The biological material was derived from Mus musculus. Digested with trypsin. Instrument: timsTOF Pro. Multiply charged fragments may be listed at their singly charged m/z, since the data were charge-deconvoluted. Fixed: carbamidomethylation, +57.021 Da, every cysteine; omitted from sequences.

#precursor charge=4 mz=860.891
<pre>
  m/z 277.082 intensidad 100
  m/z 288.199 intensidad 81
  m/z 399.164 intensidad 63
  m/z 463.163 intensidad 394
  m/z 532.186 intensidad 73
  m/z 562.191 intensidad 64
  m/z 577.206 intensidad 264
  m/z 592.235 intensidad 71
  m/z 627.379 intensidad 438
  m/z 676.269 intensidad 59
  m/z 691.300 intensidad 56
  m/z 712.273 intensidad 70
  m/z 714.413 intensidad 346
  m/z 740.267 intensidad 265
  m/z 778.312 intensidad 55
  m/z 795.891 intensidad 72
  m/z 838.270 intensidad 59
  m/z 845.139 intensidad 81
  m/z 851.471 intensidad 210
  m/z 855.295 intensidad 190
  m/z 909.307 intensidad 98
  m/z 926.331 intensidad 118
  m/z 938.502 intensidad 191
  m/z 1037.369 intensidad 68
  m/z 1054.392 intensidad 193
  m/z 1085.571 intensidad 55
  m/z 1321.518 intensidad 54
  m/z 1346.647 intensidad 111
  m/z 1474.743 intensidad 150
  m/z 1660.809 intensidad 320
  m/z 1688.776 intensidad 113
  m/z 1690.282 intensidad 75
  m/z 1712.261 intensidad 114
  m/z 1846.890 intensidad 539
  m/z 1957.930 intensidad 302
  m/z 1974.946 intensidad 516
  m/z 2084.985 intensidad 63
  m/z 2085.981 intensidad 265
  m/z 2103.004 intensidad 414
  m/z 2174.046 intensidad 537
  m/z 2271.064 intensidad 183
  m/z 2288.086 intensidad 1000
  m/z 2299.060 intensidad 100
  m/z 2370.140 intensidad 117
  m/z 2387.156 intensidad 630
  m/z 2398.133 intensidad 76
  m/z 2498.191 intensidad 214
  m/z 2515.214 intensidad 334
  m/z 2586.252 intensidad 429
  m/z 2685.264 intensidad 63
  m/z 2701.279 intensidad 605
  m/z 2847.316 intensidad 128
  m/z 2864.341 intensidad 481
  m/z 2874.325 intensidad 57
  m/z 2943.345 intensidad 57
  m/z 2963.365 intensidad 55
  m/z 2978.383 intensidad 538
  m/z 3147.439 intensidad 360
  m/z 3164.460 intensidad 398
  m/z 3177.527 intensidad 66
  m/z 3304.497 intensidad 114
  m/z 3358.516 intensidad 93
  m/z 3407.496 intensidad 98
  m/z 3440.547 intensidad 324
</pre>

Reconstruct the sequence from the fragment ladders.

Precursor m/z 860.891, charge 4+, neutral mass 3439.535 Da.

y ladder (C-terminus first), start = water + proton (19.018):
y2 288.199: +269.181 = perhaps L/I + R (order unknown)
y ion 627.379: +339.180 = residues not identified by this step
y ion 714.413: +87.034 = S
y ion 851.471: +137.058 = H
y ion 938.502: +87.031 = S
y ion 1085.571: +147.069 = F
y ion 1346.647: +261.076 = perhaps C(+57.02) + T, or M(+15.99) + N (order unknown)
y ion 1474.743: +128.096 = K
y ion 1660.809: +186.066 = perhaps W, or A + D, or E + G (order unknown)
y ion 1846.890: +186.081 = W
y ion 1974.946: +128.056 = Q
y ion 2103.004: +128.058 = Q
y ion 2174.046: +71.042 = A
y ion 2288.086: +114.040 = N
y ion 2387.156: +99.070 = V
y ion 2515.214: +128.058 = Q
y ion 2586.252: +71.038 = A
y ion 2701.279: +115.027 = D
y ion 2864.341: +163.062 = Y
y ion 2978.383: +114.042 = N
y ion 3164.460: +186.077 = W
Step from the last y ion to MH+: 276.08 = perhaps E + M(+15.99) (order unknown)

b ions, from the N-terminus, starting at a proton (1.007):
b2 277.082: +276.075 = perhaps E + M(+15.99) (order unknown)
b3 463.163: +186.081 = W
b4 577.206: +114.043 = N
b5 740.267: +163.061 = Y
b6 855.295: +115.028 = D
b7 926.331: +71.036 = A
b8 1054.392: +128.061 = Q

These steps get as far as {276.075}WNYDAQVNAQQW{186.066}K{261.076}FSHS{339.180}{269.181}, leaving the gaps open.

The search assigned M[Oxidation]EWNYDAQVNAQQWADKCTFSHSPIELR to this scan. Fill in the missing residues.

The gap of 276.075 is M[Oxidation]E, calculated 276.078.
The gap of 186.066 is AD, calculated 186.064.
The gap of 261.076 is C[Carbamidomethyl]T, calculated 261.078.
The gap of 339.180 is PIE, calculated 339.179.
The gap of 269.181 is LR, calculated 269.185.
Calculated mass 3439.535 Da; observed 3439.535 Da.

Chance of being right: 0.99
Peaks accounted for: 288.199 (y_2), 627.379 (y_5), 714.413 (y_6), 851.471 (y_7), 938.502 (y_8), 1085.571 (y_9), 1346.647 (y_11), 1474.743 (y_12), 1660.809 (y_14), 1846.890 (y_15), 1974.946 (y_16), 2103.004 (y_17), 2174.046 (y_18), 2288.086 (y_19), 2387.156 (y_20), 2515.214 (y_21), 2586.252 (y_22), 2701.279 (y_23), 2864.341 (y_24), 2978.383 (y_25), 3164.460 (y_26), 277.082 (b_2), 463.163 (b_3), 577.206 (b_4), 740.267 (b_5), 855.295 (b_6), 926.331 (b_7), 1054.392 (b_8), 1957.930 (y_16-NH3), 2084.985 (y_17-H2O), 2085.981 (y_17-NH3), 2271.064 (y_19-NH3), 2370.140 (y_20-NH3), 2498.191 (y_21-NH3), 2847.316 (y_24-NH3), 3147.439 (y_26-NH3), 399.164 (b_3-CH4SO), 676.269 (b_5-CH4SO), 838.270 (b_6-NH3), 909.307 (b_7-NH3), 1037.369 (b_8-NH3), 1321.518 (b_11-NH3), 712.273 (a_5), 3440.547 (parent)